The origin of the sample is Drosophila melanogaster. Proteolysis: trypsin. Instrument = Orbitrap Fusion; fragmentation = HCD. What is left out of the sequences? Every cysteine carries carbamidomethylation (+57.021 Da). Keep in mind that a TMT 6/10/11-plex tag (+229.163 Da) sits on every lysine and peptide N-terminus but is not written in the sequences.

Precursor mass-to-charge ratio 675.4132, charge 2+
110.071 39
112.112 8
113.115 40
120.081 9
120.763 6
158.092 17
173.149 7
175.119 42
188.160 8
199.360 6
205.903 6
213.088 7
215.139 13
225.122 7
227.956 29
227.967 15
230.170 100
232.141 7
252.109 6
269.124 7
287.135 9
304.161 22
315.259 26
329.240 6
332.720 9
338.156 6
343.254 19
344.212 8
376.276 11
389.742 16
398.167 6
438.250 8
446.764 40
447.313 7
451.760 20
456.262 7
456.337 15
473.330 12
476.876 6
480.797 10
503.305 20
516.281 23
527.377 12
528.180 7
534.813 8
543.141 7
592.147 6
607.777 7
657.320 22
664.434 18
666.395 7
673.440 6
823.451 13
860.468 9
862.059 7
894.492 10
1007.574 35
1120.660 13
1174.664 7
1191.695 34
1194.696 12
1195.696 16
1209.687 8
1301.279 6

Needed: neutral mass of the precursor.
The neutral mass is 1348.812 Da, from (m/z − 1.00728) × 2.

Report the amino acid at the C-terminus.
R, arginine.

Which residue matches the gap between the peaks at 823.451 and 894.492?
Here the gap is 71.041, a match for alanine (A) with its residue mass of 71.037.

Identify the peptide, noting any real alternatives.
ILAHNNLIGR 99%

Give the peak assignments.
{"y1": 175.119, "y2": 232.141, "y7": 823.451, "y8": 894.492, "y9": 1007.574, "b1": 343.254, "b2": 456.337, "b3": 527.377, "b4": 664.434, "b5++": 389.742, "b6++": 446.764, "b7++": 503.305, "y1-NH3": 158.092, "b6-NH3++": 438.250, "a1": 315.259, "immonium H": 110.071, "tag ion": 230.170}

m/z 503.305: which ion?
The peak at m/z 503.305 is assigned to b7++, which represents the first 7 residues (ILAHNNL), charge 2+.

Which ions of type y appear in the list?
y1, y2, y7, y8 and y9.

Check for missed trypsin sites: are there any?
No.